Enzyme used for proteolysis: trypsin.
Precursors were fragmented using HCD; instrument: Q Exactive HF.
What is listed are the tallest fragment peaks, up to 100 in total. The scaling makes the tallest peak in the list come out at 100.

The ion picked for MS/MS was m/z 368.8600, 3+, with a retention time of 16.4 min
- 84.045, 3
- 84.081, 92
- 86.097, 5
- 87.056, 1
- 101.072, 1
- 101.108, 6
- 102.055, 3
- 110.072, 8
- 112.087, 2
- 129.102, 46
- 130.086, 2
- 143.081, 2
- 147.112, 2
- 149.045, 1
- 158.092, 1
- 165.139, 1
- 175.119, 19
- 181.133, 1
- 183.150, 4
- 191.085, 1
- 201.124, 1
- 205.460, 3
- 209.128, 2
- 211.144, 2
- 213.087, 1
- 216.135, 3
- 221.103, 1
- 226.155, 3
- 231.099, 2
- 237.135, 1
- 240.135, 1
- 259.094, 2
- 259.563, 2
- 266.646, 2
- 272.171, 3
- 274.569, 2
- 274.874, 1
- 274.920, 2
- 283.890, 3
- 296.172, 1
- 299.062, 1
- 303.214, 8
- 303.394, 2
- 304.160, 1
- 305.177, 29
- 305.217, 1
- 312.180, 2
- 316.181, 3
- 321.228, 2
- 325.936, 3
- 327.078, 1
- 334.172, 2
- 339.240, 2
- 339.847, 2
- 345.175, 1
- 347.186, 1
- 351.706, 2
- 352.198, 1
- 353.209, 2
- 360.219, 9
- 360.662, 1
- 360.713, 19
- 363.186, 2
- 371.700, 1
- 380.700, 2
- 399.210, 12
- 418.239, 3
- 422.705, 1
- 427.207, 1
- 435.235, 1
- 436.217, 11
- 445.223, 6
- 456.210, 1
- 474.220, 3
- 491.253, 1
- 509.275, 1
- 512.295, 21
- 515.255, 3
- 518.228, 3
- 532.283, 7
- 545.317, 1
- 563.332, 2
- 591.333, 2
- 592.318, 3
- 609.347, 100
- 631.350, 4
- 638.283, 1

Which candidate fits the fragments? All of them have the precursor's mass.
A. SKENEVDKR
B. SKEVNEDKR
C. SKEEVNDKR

Answer: C (SKEEVNDKR). Matching b and y ions: 8 for A, 8 for B and 13 for C.

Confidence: 99%
Annotation: 84.05: imm(E-H2O); 84.08: imm(K-NH3); 87.06: imm(N); 101.11: imm(K); 102.06: imm(E); 112.09: imm(R-NH3); 158.09: y1-NH3; 175.12: y1; 216.14: b2; 266.65: y4^2+; 303.21: y2; 316.18: y5^2+; 339.85: y8^3+; 345.18: b3; 363.19: p-NH3^3+; 371.70: y6-H2O^2+; 380.70: y6^2+; 418.24: y3; 436.22: y7-H2O^2+; 445.22: y7^2+; 456.21: b4-H2O; 474.22: b4; 509.28: y8^2+; 515.26: y4-NH3; 532.28: y4; 631.35: y5